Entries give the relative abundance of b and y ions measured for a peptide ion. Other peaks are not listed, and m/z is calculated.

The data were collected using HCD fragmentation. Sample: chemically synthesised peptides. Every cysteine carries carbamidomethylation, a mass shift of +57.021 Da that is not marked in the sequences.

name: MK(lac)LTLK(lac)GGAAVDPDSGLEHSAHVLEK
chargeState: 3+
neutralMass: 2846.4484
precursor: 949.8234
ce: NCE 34
mass: [147.11, 276.16, 332.16, 389.24, 445.25, 488.31, 546.30, 625.37, 653.84, 759.88, 783.44, 817.39, 920.49, 966.48, 994.99, 1049.54, 1095.05, 1219.64, 1306.68, 1518.75, 1633.78]
intensity: [20, 9, 100, 22, 46, 6, 24, 11, 15, 41, 15, 12, 16, 9, 30, 10, 11, 10, 21, 73, 26]
assignment: ["y1", "y2", "b2", "y3", "b3", "y4", "b4", "y5", "y12(2+)", "y14(2+)", "y7", "y15(2+)", "y8", "y19(2+)", "y20(2+)", "y9", "y21(2+)", "y11", "y12", "y14", "y15"]

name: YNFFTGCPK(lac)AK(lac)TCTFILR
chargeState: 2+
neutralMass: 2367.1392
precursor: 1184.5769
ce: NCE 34
mass: [175.12, 278.11, 288.20, 401.29, 425.18, 548.36, 572.25, 649.40, 673.30]
intensity: [25, 100, 11, 7, 29, 7, 2, 8, 2]
assignment: ["y1", "b2", "y2", "y3", "b3", "y4", "b4", "y5", "b5"]

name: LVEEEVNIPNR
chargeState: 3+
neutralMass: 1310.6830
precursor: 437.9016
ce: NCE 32
mass: [175.12, 193.61, 213.16, 250.15, 289.16, 342.20, 356.71, 386.21, 421.23, 471.24, 499.30, 613.34, 699.36, 813.40, 841.45, 926.48]
intensity: [28, 16, 8, 2, 13, 5, 1, 100, 1, 5, 11, 19, 9, 9, 3, 2]
assignment: ["y1", "y3(2+)", "b2", "y4(2+)", "y2", "b3", "y6(2+)", "y3", "y7(2+)", "b4", "y4", "y5", "b6", "b7", "y7", "b8"]

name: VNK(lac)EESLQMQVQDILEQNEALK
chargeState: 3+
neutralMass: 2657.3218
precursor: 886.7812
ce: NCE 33
mass: [147.11, 214.12, 260.20, 331.23, 414.23, 460.28, 543.28, 574.32, 672.32, 702.38, 759.35, 801.38, 831.42, 872.44, 944.50, 1000.49, 1057.59, 1131.54, 1172.62, 1300.67, 1399.74]
intensity: [35, 12, 16, 14, 30, 10, 20, 17, 24, 28, 21, 13, 66, 20, 100, 45, 34, 14, 53, 28, 22]
assignment: ["y1", "b2", "y2", "y3", "b3", "y4", "b4", "y5", "b5", "y6", "b6", "b13(2+)", "y7", "b7", "y8", "b8", "y9", "b9", "y10", "y11", "y12"]

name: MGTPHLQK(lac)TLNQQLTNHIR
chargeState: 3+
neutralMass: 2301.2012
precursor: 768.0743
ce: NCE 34
mass: [175.12, 189.07, 288.20, 290.12, 320.68, 377.22, 425.26, 441.25, 483.25, 524.23, 533.77, 539.30, 562.30, 618.84, 637.31, 640.35, 647.33, 711.36, 753.44, 765.37, 881.50, 890.00, 958.53, 965.49, 1007.05, 1009.55, 1066.54, 1123.60, 1179.62, 1236.68, 1293.66, 1337.73]
intensity: [59, 18, 19, 10, 9, 4, 23, 5, 5, 9, 8, 29, 7, 4, 11, 89, 4, 9, 100, 18, 76, 7, 6, 26, 5, 39, 20, 52, 12, 11, 15, 5]
assignment: ["y1", "b2", "y2", "b3", "y5(2+)", "y6(2+)", "y3", "y7(2+)", "b8(2+)", "b5", "b9(2+)", "y4", "y9(2+)", "y10(2+)", "b6", "y5", "b11(2+)", "b12(2+)", "y6", "b7", "y7", "y14(2+)", "y15(2+)", "b8", "y16(2+)", "y8", "b9", "y9", "b10", "y10", "b11", "y11"]

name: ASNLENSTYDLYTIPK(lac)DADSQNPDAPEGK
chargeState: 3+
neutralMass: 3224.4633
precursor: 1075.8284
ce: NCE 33
mass: [147.11, 204.13, 273.12, 357.18, 386.20, 430.23, 501.27, 616.29, 713.35, 820.87, 827.39, 955.45, 1042.48, 1095.46, 1157.51, 1208.54, 1228.54, 1343.57, 1640.74]
intensity: [19, 32, 13, 25, 18, 100, 27, 9, 68, 55, 18, 9, 20, 18, 12, 10, 12, 14, 51]
assignment: ["y1", "y2", "b3", "y7(2+)", "b4", "y4", "y5", "y6", "y7", "y15(2+)", "y8", "y9", "y10", "b10", "y11", "b11", "y12", "y13", "y15"]

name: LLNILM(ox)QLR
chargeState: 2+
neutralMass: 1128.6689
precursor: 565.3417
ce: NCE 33
mass: [175.12, 227.18, 288.20, 338.69, 341.22, 395.24, 416.26, 452.26, 454.30, 508.80, 563.30, 567.39, 676.38, 789.47, 842.48, 903.51, 1016.59]
intensity: [20, 51, 9, 4, 61, 3, 13, 1, 7, 1, 42, 1, 99, 35, 1, 100, 12]
assignment: ["y1", "b2", "y2", "y5(2+)", "b3", "y6(2+)", "y3", "y7(2+)", "b4", "y8(2+)", "y4", "b5", "y5", "y6", "b7", "y7", "y8"]

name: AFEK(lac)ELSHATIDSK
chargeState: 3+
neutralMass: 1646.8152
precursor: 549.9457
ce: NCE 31
mass: [147.11, 219.11, 234.14, 339.16, 348.16, 349.17, 429.72, 462.26, 486.26, 507.75, 543.27, 548.27, 550.78, 563.30, 634.34, 650.84, 677.31, 707.85, 715.36, 771.40, 788.90, 858.43, 971.52, 1014.49, 1100.56, 1186.57, 1300.67]
intensity: [26, 36, 100, 3, 3, 15, 6, 5, 7, 1, 1, 3, 79, 13, 15, 39, 1, 2, 26, 9, 7, 14, 13, 1, 8, 1, 1]
assignment: ["y1", "b2", "y2", "b5(2+)", "b3", "y3", "y8(2+)", "y4", "y9(2+)", "b8(2+)", "b9(2+)", "b4", "y10(2+)", "y5", "y6", "y11(2+)", "b5", "b12(2+)", "y12(2+)", "y7", "y13(2+)", "y8", "y9", "b8", "y10", "b10", "y11"]

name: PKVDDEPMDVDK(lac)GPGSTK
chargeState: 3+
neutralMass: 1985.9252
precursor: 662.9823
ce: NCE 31
mass: [147.11, 226.15, 245.14, 248.16, 325.22, 342.66, 373.71, 391.19, 480.75, 489.27, 514.22, 538.27, 546.29, 555.28, 563.76, 652.31, 684.32, 721.33, 746.40, 781.37, 861.43, 870.39, 881.40, 912.41, 945.44, 960.50, 1027.44, 1075.53, 1206.57, 1241.54, 1303.62]
intensity: [31, 16, 13, 17, 5, 1, 23, 68, 1, 44, 59, 4, 100, 22, 2, 7, 26, 3, 54, 16, 79, 4, 5, 7, 2, 19, 21, 17, 3, 8, 1]
assignment: ["y1", "b2", "y5(2+)", "y2", "b3", "b6(2+)", "y7(2+)", "b7(2+)", "y9(2+)", "y5", "b9(2+)", "y10(2+)", "y6", "b5", "b10(2+)", "y12(2+)", "b6", "b12(2+)", "y7", "b7", "y8", "b16(2+)", "y16(2+)", "b8", "y17(2+)", "y9", "b9", "y10", "y11", "b11", "y12"]

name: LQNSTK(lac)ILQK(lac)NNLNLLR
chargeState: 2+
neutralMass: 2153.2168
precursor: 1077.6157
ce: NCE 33
mass: [175.12, 242.15, 288.20, 356.19, 401.29, 443.22, 515.33, 544.27, 628.41, 742.46, 744.39, 856.50, 856.51, 1056.62, 1184.67, 1297.76, 1410.84, 1610.96, 1712.01, 1799.04, 1913.08]
intensity: [33, 39, 7, 8, 5, 3, 12, 3, 5, 9, 3, 34, 34, 36, 58, 100, 62, 27, 12, 9, 12]
assignment: ["y1", "b2", "y2", "b3", "y3", "b4", "y4", "b5", "y5", "y6", "b6", "y7", "y13(2+)", "y8", "y9", "y10", "y11", "y12", "y13", "y14", "y15"]